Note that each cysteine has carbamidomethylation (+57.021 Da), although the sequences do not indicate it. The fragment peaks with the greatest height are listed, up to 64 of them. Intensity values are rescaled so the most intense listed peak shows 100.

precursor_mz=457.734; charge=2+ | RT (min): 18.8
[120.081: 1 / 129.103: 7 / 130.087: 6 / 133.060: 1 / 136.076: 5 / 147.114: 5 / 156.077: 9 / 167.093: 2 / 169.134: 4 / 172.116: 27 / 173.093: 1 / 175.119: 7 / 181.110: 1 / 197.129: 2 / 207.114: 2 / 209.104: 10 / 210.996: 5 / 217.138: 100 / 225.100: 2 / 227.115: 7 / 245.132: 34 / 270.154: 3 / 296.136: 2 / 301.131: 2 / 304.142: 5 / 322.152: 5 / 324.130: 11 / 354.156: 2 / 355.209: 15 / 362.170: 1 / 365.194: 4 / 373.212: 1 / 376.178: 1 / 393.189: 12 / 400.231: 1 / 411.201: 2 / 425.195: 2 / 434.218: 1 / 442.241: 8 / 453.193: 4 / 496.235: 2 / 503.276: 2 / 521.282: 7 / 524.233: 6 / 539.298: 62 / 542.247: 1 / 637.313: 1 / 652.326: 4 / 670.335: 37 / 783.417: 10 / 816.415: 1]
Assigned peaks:
y1-H2O: 129.10
y1-NH3: 130.09
y1: 147.11
internal HA-CO: 181.11
internal HA: 209.10
a2: 217.14
internal SH: 225.10
b2: 245.13
y5++: 270.15
internal SHA: 296.14
internal PSH-H2O: 304.14
internal PSH: 322.15
y3: 355.21
b3: 376.18
internal PSHA: 393.19
y4: 442.24
internal MPSH: 453.19
y5-H2O: 521.28
y5: 539.30
b5-H2O: 542.25
y6-H2O: 652.33
y6: 670.34
y7: 783.42
Shortlist:
  MLMPSHAK - near certain, 99%
Calculated monoisotopic mass: 913.4514 Da | Intensity explained: 75% | Backbone bonds with an ion: 6 of 7 | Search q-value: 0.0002 | Protein: Ribonuclease E (rne, Q57DJ7) | Position in protein: 375-382 | Organism: Brucella abortus | Precursor neutral mass: 913.453 Da | Residues the ladder does not order: H6-A7

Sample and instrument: The sample is from Brucella abortus. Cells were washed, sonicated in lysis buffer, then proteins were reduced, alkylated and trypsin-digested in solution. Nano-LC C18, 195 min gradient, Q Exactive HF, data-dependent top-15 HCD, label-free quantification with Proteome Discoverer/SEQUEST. Experimental condition: strain: 104-M; material: cells. Digestion of the proteins employed trypsin.